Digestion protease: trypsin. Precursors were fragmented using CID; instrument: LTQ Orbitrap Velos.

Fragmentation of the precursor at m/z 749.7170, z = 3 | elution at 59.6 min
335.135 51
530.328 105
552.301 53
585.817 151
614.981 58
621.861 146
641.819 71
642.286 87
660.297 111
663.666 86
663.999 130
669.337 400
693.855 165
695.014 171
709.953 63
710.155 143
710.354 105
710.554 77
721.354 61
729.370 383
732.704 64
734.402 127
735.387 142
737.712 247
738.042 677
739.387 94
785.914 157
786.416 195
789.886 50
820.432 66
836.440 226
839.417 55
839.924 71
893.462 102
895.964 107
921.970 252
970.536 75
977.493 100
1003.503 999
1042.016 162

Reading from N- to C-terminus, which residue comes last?
K, that is, lysine.

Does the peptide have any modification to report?
None.

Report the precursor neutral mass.
Subtract 1.00728 from the m/z and multiply the result by 3: 2246.129 Da.

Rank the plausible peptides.
- QIYGNTIASERPEHVLYEK (very strong)

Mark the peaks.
{"335.135": "int YGN", "552.301": "y4", "585.817": "y9++", "614.981": "y16+++", "641.819": "y10-NH3++", "660.297": "b6-NH3", "669.337": "y17+++", "693.855": "y11++", "721.354": "b13-H2O++", "729.370": "y12++", "785.914": "y13++", "786.416": "y13++ M+1", "789.886": "b14-H2O++", "836.440": "y14++", "839.417": "b15-H2O++", "839.924": "b15-H2O++ M+1", "893.462": "y15++", "895.964": "b16-H2O++", "921.970": "y16++", "977.493": "b17-H2O++", "1003.503": "y17++", "1042.016": "b18-H2O++"}